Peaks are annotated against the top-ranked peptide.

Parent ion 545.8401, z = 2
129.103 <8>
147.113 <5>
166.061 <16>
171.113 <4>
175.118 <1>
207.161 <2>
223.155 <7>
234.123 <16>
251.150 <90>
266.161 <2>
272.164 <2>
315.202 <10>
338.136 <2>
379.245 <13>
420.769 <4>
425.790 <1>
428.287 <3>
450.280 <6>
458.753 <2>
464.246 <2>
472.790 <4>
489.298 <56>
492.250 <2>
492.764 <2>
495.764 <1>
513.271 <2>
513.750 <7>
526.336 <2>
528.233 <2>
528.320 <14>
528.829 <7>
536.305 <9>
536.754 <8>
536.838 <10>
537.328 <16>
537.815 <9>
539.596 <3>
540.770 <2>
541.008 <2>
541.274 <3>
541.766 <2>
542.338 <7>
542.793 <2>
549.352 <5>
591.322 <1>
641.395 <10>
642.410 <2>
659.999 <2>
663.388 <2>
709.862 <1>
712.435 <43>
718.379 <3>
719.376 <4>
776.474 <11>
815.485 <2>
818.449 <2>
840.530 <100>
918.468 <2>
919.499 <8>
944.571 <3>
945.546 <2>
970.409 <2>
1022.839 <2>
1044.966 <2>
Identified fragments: y8 at 840.530; b2 at 251.150; y9++ at 489.298; y7 at 712.435; prec-NH3++ at 537.328; b3 at 379.245; b7 at 776.474; y3 at 315.202; y6 at 641.395; prec-H2O++ at 536.838; y1-H2O at 129.103; a2 at 223.155; y5 at 542.338; b4 at 450.280; b5 at 549.352; y1 at 147.113; internal AV at 171.113; b9++ at 472.790; y8++ at 420.769; y4 at 428.287; b9 at 944.571; b6 at 663.388; internal HK at 266.161
Possible sequences:
1) IHKAVNLPAK 0.99
Modified residues: none | Chemical formula: C50H87N15O12 | Share of listed intensity explained: 73% | Backbone bonds with an ion: 8 of 9 | Precursor neutral mass: 1089.666 Da | Order not shown by the fragments: P8-A9

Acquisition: Conditions of this sample: run type: standard. Fragmentation | HCD. These are synthetic peptides, not a digest.